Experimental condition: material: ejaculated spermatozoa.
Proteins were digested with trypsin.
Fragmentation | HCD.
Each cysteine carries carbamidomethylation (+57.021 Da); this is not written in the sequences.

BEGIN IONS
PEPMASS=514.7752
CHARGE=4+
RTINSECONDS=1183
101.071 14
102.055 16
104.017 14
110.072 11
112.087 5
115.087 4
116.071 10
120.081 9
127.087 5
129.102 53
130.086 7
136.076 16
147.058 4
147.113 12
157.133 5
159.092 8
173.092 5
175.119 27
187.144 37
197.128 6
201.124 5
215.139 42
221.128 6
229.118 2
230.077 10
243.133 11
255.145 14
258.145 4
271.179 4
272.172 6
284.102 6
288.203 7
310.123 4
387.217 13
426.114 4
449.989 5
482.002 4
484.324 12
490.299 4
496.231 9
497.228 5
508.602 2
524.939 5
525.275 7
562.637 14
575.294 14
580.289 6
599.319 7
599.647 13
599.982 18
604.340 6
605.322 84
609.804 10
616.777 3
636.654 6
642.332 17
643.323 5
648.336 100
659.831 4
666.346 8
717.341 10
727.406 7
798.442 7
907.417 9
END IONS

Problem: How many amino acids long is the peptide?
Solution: A total of 16 residues.

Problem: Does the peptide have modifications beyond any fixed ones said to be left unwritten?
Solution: None.

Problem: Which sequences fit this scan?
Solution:
1. LEQIRKEQEEEREAIR (confidence 99%)

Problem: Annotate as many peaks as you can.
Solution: 175.12 y1, 288.20 y2, 387.22 y6++, 580.29 y9++, 524.94 y12+++, 562.64 y13+++, 605.32 y14+++, 648.34 y15+++, 243.13 b2, 642.33 b10++, 271.18 y2-NH3, 215.14 a2, 258.15 internal-KE, 101.07 imm(Q), 102.06 imm(E), 112.09 imm(R-NH3), 525.28 y12+++ 13C

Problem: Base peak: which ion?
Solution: The peak at m/z 648.336 is assigned to y15+++, which represents the last 15 residues (EQIRKEQEEEREAIR), charge 3+.

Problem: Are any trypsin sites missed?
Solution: The peptide has 3, after R5, K6 and R12.

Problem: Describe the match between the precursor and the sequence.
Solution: We calculate m/z 514.7750, so the error is +0.4 ppm.

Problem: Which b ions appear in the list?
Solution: b2 and b10.